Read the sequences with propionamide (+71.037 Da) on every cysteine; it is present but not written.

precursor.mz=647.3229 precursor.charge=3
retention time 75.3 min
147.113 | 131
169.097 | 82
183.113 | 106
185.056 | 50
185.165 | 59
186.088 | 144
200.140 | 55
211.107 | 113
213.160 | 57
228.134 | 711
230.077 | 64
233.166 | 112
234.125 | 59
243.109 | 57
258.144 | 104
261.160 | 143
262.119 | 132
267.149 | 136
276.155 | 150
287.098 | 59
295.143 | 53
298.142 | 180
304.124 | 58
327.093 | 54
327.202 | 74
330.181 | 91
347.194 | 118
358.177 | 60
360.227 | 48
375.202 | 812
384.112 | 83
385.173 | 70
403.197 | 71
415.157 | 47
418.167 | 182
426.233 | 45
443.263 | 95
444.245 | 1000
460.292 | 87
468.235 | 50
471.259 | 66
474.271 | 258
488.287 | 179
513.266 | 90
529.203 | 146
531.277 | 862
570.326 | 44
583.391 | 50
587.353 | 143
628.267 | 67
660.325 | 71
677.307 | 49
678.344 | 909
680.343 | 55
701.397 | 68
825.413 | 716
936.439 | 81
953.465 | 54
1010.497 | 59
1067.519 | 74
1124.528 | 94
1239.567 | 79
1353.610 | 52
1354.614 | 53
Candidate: INFLVNN(+0.98)GGGQFFSPAEK
Chance of being right: 98%
Modifications: deamidation on N7
Formula: C89H130N22O27
Precursor mass error: -0.4 ppm
Matched intensity: 89%
Organism: Bos taurus
Residues the ladder does not order: I1-N2
Peak identities: 147.113 -> y1 | 169.097 -> int. PA | 185.165 -> int. LV-CO | 186.088 -> int. GQ | 200.140 -> a2 | 211.107 -> b2-NH3 | 213.160 -> int. LV | 228.134 -> b2 | 230.077 -> int. NN(+0.98) | 233.166 -> int. FL-CO | 234.125 -> int. NF-CO | 243.109 -> int. GGQ | 258.144 -> y2-H2O | 261.160 -> int. FL | 262.119 -> int. NF | 267.149 -> int. FF-CO | 276.155 -> y2 | 287.098 -> int. NN(+0.98)G | 295.143 -> int. FF | 298.142 -> int. PAE | 327.202 -> int. LVN | 347.194 -> y3 | 358.177 -> b3-NH3 | 360.227 -> int. FLV | 375.202 -> b3 | 385.173 -> int. SPAE | 403.197 -> int. FSPA | 426.233 -> y4-H2O | 444.245 -> y4 | 460.292 -> a4 | 468.235 -> y8-H2O(2+) | 471.259 -> b4-NH3 | 474.271 -> int. NFLV | 488.287 -> b4 | 513.266 -> y5-H2O | 531.277 -> y5 | 570.326 -> b5-NH3 | 587.353 -> b5 | 677.307 -> y13(2+) | 678.344 -> y6 | 701.397 -> b6 | 825.413 -> y7 | 936.439 -> y8-NH3 | 953.465 -> y8 | 1010.497 -> y9 | 1067.519 -> y10 | 1124.528 -> y11 | 1239.567 -> y12 | 1353.610 -> y13 | 1354.614 -> y13 iso1

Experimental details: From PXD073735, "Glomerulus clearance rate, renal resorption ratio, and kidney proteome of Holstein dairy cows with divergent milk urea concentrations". The sample comes from Bos taurus. The sample: strain: German Holstein; material: kidney cortex and medulla; medium: total mixed ration, 15% crude protein. Protease for the digest: trypsin. Recorded on Q Exactive HF.